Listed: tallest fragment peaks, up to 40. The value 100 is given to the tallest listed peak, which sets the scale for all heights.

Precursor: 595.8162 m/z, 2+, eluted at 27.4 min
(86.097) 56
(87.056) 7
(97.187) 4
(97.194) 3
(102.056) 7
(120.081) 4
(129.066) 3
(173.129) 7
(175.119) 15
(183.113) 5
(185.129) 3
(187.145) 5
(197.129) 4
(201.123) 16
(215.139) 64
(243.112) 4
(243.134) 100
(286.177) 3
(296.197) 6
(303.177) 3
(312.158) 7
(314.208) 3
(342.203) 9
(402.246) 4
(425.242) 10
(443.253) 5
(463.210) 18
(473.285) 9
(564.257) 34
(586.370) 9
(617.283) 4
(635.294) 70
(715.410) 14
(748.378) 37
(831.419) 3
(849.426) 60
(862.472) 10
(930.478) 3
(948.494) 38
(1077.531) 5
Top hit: LEVTLATGC[Carbamidomethyl]AR 99%
Mods: carbamidomethylation on C9
Formula: C49H87N15O17S
Matched intensity: 86%
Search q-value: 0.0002
From protein: Vitellogenin B (A0A4Y5R7W2)
Position in protein: 1347-1357
Precursor neutral mass: 1189.618 Da
Order not fixed by the main ion series: G8-A10
Annotated peaks: 86.097 -> immonium L/I; 102.056 -> immonium E; 173.129 -> int. VT-CO; 175.119 -> y_1; 183.113 -> int. VT-H2O; 185.129 -> int. LA; 201.123 -> int. VT; 215.139 -> a_2; 243.134 -> b_2; 286.177 -> int. TLA; 314.208 -> a_3; 342.203 -> b_3; 425.242 -> b_4-H2O; 443.253 -> b_4; 463.210 -> y_4; 564.257 -> y_5; 617.283 -> y_6-H2O; 635.294 -> y_6; 748.378 -> y_7; 831.419 -> y_8-H2O; 849.426 -> y_8; 930.478 -> y_9-H2O; 948.494 -> y_9; 1077.531 -> y_10

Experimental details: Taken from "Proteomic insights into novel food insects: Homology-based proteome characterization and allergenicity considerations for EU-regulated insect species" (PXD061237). Recorded for this sample: material: dried whole insect powder. Protease used: trypsin. The instrument used was Q Exactive HF.